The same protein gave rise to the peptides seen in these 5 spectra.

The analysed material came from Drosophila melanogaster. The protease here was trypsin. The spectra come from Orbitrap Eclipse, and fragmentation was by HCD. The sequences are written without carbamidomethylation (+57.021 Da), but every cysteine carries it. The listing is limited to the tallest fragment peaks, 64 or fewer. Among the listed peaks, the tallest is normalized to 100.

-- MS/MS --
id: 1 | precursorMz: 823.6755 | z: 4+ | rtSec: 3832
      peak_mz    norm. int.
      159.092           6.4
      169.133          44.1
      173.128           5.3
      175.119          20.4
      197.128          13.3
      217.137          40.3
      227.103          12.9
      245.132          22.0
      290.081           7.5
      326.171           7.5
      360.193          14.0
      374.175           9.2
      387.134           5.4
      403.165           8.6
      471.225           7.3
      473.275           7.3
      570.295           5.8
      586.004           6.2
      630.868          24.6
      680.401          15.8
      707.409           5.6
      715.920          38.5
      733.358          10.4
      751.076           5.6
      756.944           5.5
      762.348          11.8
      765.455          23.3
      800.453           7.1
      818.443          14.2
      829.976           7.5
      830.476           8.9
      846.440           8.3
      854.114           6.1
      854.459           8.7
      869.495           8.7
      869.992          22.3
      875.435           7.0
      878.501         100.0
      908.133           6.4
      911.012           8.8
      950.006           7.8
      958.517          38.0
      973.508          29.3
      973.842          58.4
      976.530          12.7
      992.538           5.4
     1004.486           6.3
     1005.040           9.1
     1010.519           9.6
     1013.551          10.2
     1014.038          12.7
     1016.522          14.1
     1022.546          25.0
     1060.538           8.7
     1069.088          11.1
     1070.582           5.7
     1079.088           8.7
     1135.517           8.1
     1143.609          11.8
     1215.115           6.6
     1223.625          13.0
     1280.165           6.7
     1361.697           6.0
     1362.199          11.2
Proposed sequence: LMEPVYLCEIQCPEVAVGGIYGVLNRRR (prob. 0.99)
Peak identities:
m/z 169.133: internal PV-CO
m/z 175.119: y1
m/z 197.128: internal PV
m/z 217.137: a2
m/z 227.103: internal EP
m/z 245.132: b2
m/z 290.081: internal CE
m/z 326.171: internal EPV
m/z 360.193: internal PVY
m/z 374.175: b3
m/z 387.134: internal CPE
m/z 403.165: internal LCE
m/z 471.225: b4
m/z 473.275: internal PVYL
m/z 570.295: b5
m/z 586.004: y16+++
m/z 630.868: y11++
m/z 680.401: y12++
m/z 707.409: y13-NH3++
m/z 715.920: y13++
m/z 733.358: b6
m/z 756.944: y14-NH3++
m/z 762.348: internal PVYLCE
m/z 765.455: y14++
m/z 818.443: a7
m/z 829.976: y15++
m/z 830.476: y15++ iso1
m/z 846.440: b7
m/z 869.495: y16-H2O++
m/z 869.992: y16-NH3++
m/z 878.501: y16++
m/z 908.133: y23+++
m/z 950.006: y17-NH3++
m/z 958.517: y17++
m/z 973.508: y25+++
m/z 973.842: y25+++ iso1
m/z 1014.038: y18-NH3++
m/z 1016.522: y26+++
m/z 1022.546: y18++
m/z 1070.582: y19-NH3++
m/z 1079.088: y19++
m/z 1135.517: b9
m/z 1143.609: y20++
m/z 1215.115: y21-NH3++
m/z 1223.625: y21++
m/z 1280.165: y22++
m/z 1361.697: y23++
m/z 1362.199: y23++ iso1

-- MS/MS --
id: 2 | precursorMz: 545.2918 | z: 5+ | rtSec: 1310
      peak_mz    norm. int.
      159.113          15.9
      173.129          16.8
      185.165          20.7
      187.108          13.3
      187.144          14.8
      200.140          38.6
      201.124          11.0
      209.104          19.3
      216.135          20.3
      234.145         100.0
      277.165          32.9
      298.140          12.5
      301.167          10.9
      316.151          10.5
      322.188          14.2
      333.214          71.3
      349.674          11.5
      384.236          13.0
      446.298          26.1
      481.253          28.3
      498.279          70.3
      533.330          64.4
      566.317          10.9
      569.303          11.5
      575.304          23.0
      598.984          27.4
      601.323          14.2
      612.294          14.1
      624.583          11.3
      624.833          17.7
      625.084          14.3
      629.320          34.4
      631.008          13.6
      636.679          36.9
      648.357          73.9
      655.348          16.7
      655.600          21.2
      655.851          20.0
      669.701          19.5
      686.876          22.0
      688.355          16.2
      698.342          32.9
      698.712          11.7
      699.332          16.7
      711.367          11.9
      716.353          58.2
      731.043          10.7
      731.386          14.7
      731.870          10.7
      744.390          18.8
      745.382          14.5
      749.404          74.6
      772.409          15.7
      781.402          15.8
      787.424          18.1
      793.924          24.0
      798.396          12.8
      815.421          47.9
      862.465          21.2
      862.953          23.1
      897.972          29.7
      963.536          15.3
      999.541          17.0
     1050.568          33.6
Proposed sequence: NIRNMSVIAHVDHGKSTLTDSLVSK (prob. 0.99)
Peak identities:
m/z 159.113: internal SV-CO
m/z 173.129: internal SL-CO
m/z 187.108: internal SV
m/z 200.140: a2
m/z 201.124: internal SL
m/z 209.104: internal AH
m/z 216.135: y2-H2O
m/z 234.145: y2
m/z 298.140: internal DSL-H2O
m/z 316.151: internal DSL
m/z 322.188: internal IAH
m/z 333.214: y3
m/z 349.674: b6-H2O++
m/z 384.236: b3
m/z 446.298: y4
m/z 481.253: b4-NH3
m/z 498.279: b4
m/z 533.330: y5
m/z 575.304: y16+++
m/z 598.984: y17+++
m/z 601.323: a5
m/z 612.294: b5-NH3
m/z 629.320: b5
m/z 636.679: y18+++
m/z 648.357: y6
m/z 669.701: y19+++
m/z 686.876: y13++
m/z 688.355: a6
m/z 698.342: b6-H2O
m/z 698.712: y20+++
m/z 699.332: b6-NH3
m/z 716.353: b6
m/z 749.404: y7
m/z 787.424: a7
m/z 793.924: y15++
m/z 798.396: b7-NH3
m/z 815.421: b7
m/z 897.972: y17++
m/z 963.536: y9
m/z 999.541: b9
m/z 1050.568: y10

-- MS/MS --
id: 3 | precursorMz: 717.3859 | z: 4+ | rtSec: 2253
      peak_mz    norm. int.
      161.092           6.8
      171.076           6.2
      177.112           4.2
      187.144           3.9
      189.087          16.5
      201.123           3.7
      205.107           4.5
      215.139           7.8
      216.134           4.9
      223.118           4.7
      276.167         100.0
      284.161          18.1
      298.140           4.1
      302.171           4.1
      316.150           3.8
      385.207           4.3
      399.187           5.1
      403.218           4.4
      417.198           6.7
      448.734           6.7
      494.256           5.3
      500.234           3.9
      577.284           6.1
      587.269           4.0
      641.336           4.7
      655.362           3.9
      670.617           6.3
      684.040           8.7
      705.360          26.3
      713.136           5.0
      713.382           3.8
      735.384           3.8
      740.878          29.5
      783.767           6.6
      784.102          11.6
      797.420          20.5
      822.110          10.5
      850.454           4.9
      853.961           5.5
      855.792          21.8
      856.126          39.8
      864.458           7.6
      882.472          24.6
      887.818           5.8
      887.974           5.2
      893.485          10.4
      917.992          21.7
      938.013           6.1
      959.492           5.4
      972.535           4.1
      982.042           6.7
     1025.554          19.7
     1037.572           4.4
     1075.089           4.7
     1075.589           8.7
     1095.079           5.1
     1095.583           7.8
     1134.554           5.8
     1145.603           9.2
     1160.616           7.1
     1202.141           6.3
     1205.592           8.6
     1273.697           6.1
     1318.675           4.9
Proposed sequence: STLTDSLVSKAGIIAGAKAGETRFTDTR (prob. 0.99)
Peak identities:
m/z 161.092: a2
m/z 171.076: b2-H2O
m/z 187.144: internal TL-CO
m/z 189.087: b2
m/z 201.123: internal SL
m/z 215.139: internal TL
m/z 216.134: internal SK
m/z 276.167: y2
m/z 284.161: b3-H2O
m/z 298.140: internal DSL-H2O
m/z 302.171: b3
m/z 316.150: internal DSL
m/z 385.207: b4-H2O
m/z 403.218: b4
m/z 417.198: internal LTDS
m/z 448.734: y7++
m/z 494.256: y14+++
m/z 500.234: b5-H2O
m/z 577.284: y10++
m/z 587.269: b6-H2O
m/z 641.336: y11++
m/z 684.040: y20+++
m/z 705.360: y13++
m/z 713.136: precursor-NH3++++
m/z 713.382: precursor-NH3++++ iso1
m/z 740.878: y14++
m/z 783.767: y23+++
m/z 784.102: y23+++ iso1
m/z 797.420: y15++
m/z 822.110: y24+++
m/z 853.961: y16++
m/z 855.792: y25+++
m/z 856.126: y25+++ iso1
m/z 864.458: b26+++
m/z 882.472: y17++
m/z 893.485: y26+++
m/z 917.992: y18++
m/z 982.042: y19++
m/z 1025.554: y20++
m/z 1075.089: y21++
m/z 1075.589: y21++ iso1
m/z 1160.616: b12
m/z 1273.697: b13

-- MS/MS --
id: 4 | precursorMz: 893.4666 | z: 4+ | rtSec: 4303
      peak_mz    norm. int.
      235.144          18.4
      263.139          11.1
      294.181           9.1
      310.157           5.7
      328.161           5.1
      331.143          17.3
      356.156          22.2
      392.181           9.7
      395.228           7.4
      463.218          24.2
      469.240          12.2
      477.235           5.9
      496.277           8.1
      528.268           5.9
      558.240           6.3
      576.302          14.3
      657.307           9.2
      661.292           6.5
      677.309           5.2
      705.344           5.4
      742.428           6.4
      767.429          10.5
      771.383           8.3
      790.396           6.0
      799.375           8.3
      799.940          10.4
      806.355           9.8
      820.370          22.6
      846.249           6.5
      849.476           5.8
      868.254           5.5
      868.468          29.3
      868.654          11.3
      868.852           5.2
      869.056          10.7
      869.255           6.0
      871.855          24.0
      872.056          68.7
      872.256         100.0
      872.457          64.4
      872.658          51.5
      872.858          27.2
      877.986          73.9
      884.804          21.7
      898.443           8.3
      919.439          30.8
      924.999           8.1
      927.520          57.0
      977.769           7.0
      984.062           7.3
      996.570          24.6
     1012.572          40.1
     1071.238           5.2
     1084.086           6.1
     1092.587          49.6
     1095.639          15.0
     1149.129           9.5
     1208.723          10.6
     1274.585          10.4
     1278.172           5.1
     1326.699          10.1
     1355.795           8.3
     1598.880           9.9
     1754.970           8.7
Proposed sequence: YVEAIEDVPSGNICGLVGVDQFLVKTGTITTFK (prob. 0.99)
Peak identities:
m/z 235.144: a2
m/z 263.139: b2
m/z 294.181: y2
m/z 331.143: internal ICG
m/z 356.156: internal PSGN
m/z 392.181: b3
m/z 395.228: y3
m/z 463.218: b4
m/z 469.240: internal PSGNI
m/z 496.277: y4
m/z 576.302: b5
m/z 705.344: b6
m/z 742.428: y13++
m/z 767.429: y7
m/z 799.940: y14++
m/z 820.370: b7
m/z 849.476: y15++
m/z 868.468: y8
m/z 877.986: y16++
m/z 884.804: y25+++
m/z 919.439: b8
m/z 927.520: y17++
m/z 984.062: y18++
m/z 996.570: y9
m/z 1012.572: y19++
m/z 1092.587: y20++
m/z 1095.639: y10
m/z 1149.129: y21++
m/z 1208.723: y11
m/z 1274.585: b12
m/z 1278.172: y24++
m/z 1326.699: y25++
m/z 1355.795: y12
m/z 1598.880: y14
m/z 1754.970: y16

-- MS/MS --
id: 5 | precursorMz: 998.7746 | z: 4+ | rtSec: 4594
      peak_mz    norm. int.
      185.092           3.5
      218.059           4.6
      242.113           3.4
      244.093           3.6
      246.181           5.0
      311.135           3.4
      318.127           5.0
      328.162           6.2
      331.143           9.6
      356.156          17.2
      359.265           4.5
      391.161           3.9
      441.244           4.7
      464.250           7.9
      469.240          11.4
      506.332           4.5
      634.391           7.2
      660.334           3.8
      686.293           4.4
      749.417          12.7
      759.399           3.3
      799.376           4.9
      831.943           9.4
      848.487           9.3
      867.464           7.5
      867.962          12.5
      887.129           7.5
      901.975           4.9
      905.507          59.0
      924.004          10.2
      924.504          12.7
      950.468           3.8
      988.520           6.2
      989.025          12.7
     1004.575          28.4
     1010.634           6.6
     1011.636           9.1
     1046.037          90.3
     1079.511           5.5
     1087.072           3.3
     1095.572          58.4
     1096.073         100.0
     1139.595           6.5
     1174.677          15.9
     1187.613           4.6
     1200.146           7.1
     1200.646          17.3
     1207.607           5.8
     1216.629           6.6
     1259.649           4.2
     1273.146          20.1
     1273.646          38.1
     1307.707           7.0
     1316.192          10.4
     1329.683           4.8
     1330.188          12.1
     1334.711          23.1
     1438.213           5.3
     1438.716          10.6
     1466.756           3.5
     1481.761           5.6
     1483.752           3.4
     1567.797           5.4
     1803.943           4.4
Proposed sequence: AIQRTILMMGRYVEAIEDVPSGNICGLVGVDQFLVK (prob. 0.99)
Peak identities:
m/z 185.092: internal PS
m/z 218.059: internal CG
m/z 242.113: internal PSG
m/z 244.093: internal DQ
m/z 246.181: y2
m/z 331.143: internal ICG
m/z 356.156: internal PSGN
m/z 359.265: y3
m/z 391.161: internal DQF
m/z 469.240: internal PSGNI
m/z 506.332: y4
m/z 634.391: y5
m/z 749.417: y6
m/z 831.943: b14++
m/z 848.487: y7
m/z 867.464: b15++
m/z 867.962: b15++ iso1
m/z 901.975: y17++
m/z 905.507: y8
m/z 924.004: b16++
m/z 924.504: b16++ iso1
m/z 988.520: b17++
m/z 989.025: b17++ iso1
m/z 1004.575: y9
m/z 1046.037: b18++
m/z 1095.572: b19++
m/z 1096.073: b19++ iso1
m/z 1174.677: y11
m/z 1187.613: b21++
m/z 1207.607: b22-NH3++
m/z 1273.146: b23++
m/z 1273.646: b23++ iso1
m/z 1329.683: b24++
m/z 1330.188: b24++ iso1
m/z 1334.711: y12
m/z 1438.213: b26++
m/z 1438.716: b26++ iso1

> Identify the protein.
Eukaryotic translation elongation factor 2 (eEF2, P13060).

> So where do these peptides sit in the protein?
NIRNMSVIAHVDHGKSTLTDSLVSK (18-42), STLTDSLVSKAGIIAGAKAGETRFTDTR (33-60), AIQRTILMMGRYVEAIEDVPSGNICGLVGVDQFLVK (432-467), YVEAIEDVPSGNICGLVGVDQFLVKTGTITTFK (443-475), LMEPVYLCEIQCPEVAVGGIYGVLNRRR (726-753).

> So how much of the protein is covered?
115 of 844 residues covered (14%).